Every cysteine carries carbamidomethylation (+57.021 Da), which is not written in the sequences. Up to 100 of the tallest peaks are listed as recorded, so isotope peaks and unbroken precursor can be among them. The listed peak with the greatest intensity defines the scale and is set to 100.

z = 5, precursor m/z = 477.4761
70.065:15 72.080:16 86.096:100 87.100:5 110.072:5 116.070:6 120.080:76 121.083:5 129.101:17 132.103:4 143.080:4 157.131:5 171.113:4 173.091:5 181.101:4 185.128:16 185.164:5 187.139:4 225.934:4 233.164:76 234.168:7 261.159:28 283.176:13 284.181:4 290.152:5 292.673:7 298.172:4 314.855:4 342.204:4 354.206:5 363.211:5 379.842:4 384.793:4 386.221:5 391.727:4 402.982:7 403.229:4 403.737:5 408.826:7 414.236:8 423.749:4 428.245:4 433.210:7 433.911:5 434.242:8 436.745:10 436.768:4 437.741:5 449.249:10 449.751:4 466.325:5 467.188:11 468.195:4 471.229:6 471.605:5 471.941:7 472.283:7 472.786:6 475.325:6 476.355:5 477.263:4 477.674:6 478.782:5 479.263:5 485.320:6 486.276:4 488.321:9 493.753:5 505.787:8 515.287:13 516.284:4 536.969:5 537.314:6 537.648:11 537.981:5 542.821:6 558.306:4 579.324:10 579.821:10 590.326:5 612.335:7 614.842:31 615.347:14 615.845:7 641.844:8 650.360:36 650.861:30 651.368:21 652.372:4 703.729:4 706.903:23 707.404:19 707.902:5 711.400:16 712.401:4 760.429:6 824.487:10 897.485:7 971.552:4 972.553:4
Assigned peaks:
- 86.096: L/I immonium
- 120.080: F immonium
- 233.164: a_2
- 650.360: y_12^2+
- 614.842: y_11^2+
- 650.861: y_12^2+ isotope
- 261.159: b_2
- 706.903: y_13^2+
- 651.368: y_12^2+ 2nd isotope
- 707.404: y_13^2+ isotope
- 129.101: y_1-H2O
- 72.080: V immonium
- 185.128: internal LA
- 70.065: P immonium
- 615.347: y_11^2+ isotope
- 449.249: y_8^2+
- 436.745: b_8^2+
- 579.324: y_10^2+
- 579.821: y_10^2+ isotope
- 505.787: y_9^2+
- 414.236: internal GDIK
- 434.242: y_12^3+ isotope
- 641.844: y_12-NH3^2+
- 234.168: a_2 isotope
- 615.845: y_11^2+ 2nd isotope
- 897.485: y_8
- 471.941: y_13^3+ isotope
- 433.210: b_4
- 542.821: b_10^2+
- 760.429: y_7
- 110.072: H immonium
- 471.605: y_13^3+
- 87.100: L/I immonium isotope
- 157.131: internal LA-CO
- 121.083: F immonium isotope
- 433.911: y_12^3+
- 707.902: y_13^2+ 2nd isotope
- 590.326: y_5
- 536.969: y_15^3+
- 486.276: b_9^2+
- 449.751: y_8^2+ isotope
- 703.729: b_20^3+
- 171.113: internal LG
- 143.080: internal AA
- 971.552: b_9
- 972.553: b_9 isotope
Rank 1: FLGDIKTPVLAAFLHGISNNKK [99%]
Calculated monoisotopic mass: 2382.3424 Da; Error: +0.7 ppm; Share of listed intensity explained: 70%; Backbone bonds with an ion: 13 of 21; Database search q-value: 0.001; Order not fixed by the main ion series: F1-L2, G3-D4, I5-T7, G16-I17, S18-N20

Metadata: The peptides result from digestion with trypsin. Fragmentation by CID.